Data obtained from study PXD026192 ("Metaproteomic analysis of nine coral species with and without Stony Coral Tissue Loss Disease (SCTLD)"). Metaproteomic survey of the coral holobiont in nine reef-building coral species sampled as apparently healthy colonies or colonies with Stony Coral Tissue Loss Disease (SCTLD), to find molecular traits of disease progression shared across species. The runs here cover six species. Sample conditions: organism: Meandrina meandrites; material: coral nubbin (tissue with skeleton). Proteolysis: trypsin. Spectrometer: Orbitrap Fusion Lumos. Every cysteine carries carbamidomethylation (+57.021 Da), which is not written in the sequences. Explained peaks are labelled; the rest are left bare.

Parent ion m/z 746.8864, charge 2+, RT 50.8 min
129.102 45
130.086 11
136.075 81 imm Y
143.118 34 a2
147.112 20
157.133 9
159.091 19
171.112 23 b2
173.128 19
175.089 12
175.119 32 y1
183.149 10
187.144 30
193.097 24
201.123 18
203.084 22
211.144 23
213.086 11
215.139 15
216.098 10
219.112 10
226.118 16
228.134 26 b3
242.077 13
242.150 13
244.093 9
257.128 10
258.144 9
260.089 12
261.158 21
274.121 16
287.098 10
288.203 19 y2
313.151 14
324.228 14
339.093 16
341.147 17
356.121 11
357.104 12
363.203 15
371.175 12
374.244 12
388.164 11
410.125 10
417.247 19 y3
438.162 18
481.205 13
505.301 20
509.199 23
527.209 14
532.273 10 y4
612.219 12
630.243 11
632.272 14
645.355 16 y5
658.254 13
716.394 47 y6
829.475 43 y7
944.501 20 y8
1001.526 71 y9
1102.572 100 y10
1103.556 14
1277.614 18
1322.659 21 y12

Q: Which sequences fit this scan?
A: GIGYTGDIALDEIR - 0.99

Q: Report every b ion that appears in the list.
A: b2 and b3.